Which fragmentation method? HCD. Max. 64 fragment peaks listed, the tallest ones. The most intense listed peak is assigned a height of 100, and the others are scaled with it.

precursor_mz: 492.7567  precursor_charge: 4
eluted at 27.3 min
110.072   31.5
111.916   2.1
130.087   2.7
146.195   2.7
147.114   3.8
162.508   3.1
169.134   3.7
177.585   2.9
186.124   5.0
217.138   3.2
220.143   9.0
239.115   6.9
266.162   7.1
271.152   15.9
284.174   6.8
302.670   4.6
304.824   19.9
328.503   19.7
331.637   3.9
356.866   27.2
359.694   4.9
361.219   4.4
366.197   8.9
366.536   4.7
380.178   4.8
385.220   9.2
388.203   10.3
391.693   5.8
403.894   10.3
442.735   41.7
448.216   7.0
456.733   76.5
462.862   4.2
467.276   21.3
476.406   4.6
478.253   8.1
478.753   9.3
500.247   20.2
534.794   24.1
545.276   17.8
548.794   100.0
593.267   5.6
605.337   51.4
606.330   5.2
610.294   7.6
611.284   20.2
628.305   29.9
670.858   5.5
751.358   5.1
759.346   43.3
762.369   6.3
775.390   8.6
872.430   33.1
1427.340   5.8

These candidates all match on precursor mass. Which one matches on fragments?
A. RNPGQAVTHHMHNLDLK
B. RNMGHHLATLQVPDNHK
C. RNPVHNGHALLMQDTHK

C. Matches among the b and y ions: 2 for A, 4 for B and 22 for C.

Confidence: very strong
Ion assignments: 147.114 y1+, 284.174 y2+, 385.220 y3+, 500.247 y4+, 628.305 y5+, 759.346 y6+, 380.178 y6++, 872.430 y7+, 271.152 b2+, 467.276 b4+, 302.670 b5++, 359.694 b6++, 775.390 b7+, 388.203 b7++, 456.733 b8++, 304.824 b8+++, 328.503 b9+++, 548.794 b10++, 366.197 b10+++, 605.337 b11++, 403.894 b11+++, 670.858 b12++, 130.087 y1-NH3+, 266.162 y2-H2O+, 610.294 y5-H2O+, 611.284 y5-NH3+, 448.216 b8-NH3++, 239.115 internal TH, 110.072 imm H